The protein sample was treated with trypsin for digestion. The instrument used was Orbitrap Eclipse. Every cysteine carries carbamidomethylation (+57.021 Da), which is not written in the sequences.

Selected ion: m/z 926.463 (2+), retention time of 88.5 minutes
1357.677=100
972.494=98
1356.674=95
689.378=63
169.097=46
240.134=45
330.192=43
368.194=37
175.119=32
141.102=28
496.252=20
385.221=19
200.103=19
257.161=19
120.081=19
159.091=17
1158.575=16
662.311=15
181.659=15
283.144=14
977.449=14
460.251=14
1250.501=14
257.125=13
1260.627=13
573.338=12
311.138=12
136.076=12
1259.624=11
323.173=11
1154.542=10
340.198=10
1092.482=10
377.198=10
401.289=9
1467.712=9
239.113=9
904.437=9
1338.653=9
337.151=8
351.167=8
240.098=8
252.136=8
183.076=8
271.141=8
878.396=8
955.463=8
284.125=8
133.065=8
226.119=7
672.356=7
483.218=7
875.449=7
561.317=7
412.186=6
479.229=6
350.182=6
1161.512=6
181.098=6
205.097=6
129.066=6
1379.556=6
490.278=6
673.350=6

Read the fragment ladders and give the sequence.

Precursor at m/z 926.463 and 2+, hence neutral mass 1850.911 Da.

Series: y; read from: C-terminus; start: water plus a proton (19.018):
y1 175.119: +156.101 = R
y3 377.198: +202.079 = a gap (could be A + M, or T + T, in either order)
y4 490.278: +113.080 = L/I
y5 561.317: +71.039 = A
y6 689.378: +128.061 = Q
y 875.449: +186.071 = a gap (could be W, or A + D, or E + G, in either order)
y 972.494: +97.045 = P
y 1158.575: +186.081 = W
y 1259.624: +101.049 = T
y 1356.674: +97.050 = P
Subtract the last y ion from the whole peptide (MH+): 495.24 = a stretch of undetermined residues

Take a proton (1.007) as the start and read the b series from the N-terminus:
b2 169.097: +168.090 = a gap (could be A + P, in either order)
b3 240.134: +71.037 = A
b4 368.194: +128.060 = Q
b5 496.252: +128.058 = Q

These steps get as far as [168.090 Da]AQQPTWP[186.071 Da]QAL[202.079 Da]R, leaving the gaps open. Leu and Ile weigh the same, so both are written L.

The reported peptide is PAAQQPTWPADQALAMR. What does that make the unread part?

PA weighs 168.090, for the gap of 168.090.
AD weighs 186.064, for the gap of 186.071.
AM weighs 202.078, for the gap of 202.079.
Calculated mass 1850.910 Da; observed 1850.911 Da.

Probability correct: 0.99
Ion assignments: 175.119 = y1, 377.198 = y3, 490.278 = y4, 561.317 = y5, 689.378 = y6, 875.449 = y8, 972.494 = y9, 1158.575 = y10, 1259.624 = y11, 1356.674 = y12, 169.097 = b2, 240.134 = b3, 368.194 = b4, 496.252 = b5, 672.356 = y6-NH3, 955.463 = y9-NH3, 1338.653 = y12-H2O, 1467.712 = y13-NH3, 350.182 = b4-H2O, 351.167 = b4-NH3, 479.229 = b5-NH3, 141.102 = a2, 340.198 = a4, 200.103 = int. AQ, 226.119 = int. QP, 257.125 = int. QQ, 271.141 = int. AAQ, 284.125 = int. PAD, 412.186 = int. PADQ, 483.218 = int. PADQA, 159.091 = imm. W, 1260.627 = y11 13C, 1357.677 = y12 13C